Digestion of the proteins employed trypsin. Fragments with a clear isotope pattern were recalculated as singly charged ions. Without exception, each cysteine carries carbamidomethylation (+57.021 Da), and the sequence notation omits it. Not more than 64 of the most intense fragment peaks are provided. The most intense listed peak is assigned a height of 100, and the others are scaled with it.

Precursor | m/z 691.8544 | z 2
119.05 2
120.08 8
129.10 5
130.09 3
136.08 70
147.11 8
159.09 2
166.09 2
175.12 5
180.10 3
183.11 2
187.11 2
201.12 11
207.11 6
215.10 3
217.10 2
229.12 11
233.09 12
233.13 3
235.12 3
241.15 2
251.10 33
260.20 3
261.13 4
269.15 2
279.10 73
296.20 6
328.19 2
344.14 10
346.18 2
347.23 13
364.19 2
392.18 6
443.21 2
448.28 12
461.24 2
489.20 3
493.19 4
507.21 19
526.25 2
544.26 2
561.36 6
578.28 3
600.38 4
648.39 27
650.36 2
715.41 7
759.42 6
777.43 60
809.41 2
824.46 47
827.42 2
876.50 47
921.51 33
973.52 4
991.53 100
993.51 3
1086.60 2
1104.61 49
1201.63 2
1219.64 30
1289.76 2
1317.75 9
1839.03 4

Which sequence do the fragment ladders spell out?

The neutral mass of the precursor (m/z 691.8544, 2+) is 1381.694 Da.

The y series goes from the C-terminus, and its starting value is water plus a proton (19.018):
y1 147.11: +128.09 = K
y2 260.20: +113.09 = L/I
y3 347.23: +87.03 = S
y4 448.28: +101.05 = T
y5 561.36: +113.08 = L/I
y6 648.39: +87.03 = S
y7 777.43: +129.04 = E
y8 876.50: +99.07 = V
y9 991.53: +115.03 = D
y10 1104.61: +113.08 = L/I
y11 1219.64: +115.03 = D
Gap from the last y ion to MH+: 163.06 = Y

b series, read from the N-terminus, beginning at a proton (1.007):
b2 279.10: +278.09 = maybe D + Y, or F + M, or M + M(+15.99); order not shown
b3 392.18: +113.08 = L/I
b4 507.21: +115.03 = D

The match is the peptide YDIDVESLTSLK. Its calculated mass is 1381.698 Da. The mass differences alone cannot distinguish L from I.

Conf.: 99%
Interpreted peaks:
y1-H2O 129.10
y1-NH3 130.09
imm. Y 136.08
y1 147.11
int(SL-H2O) 183.11
int(DV-CO) 187.11
int(SL) 201.12
int(DV) 215.10
int(DI) 229.12
a2 251.10
y2 260.20
b2 279.10
int(IDV) 328.19
int(DID) 344.14
y3 347.23
a3 364.19
b3 392.18
int(DIDV) 443.21
y4 448.28
b4-H2O 489.20
b4 507.21
y5 561.36
y6 648.39
y7-H2O 759.42
y7 777.43
y8 876.50
y9-H2O 973.52
y9 991.53
y10-H2O 1086.60
y10 1104.61
y11-H2O 1201.63
y11 1219.64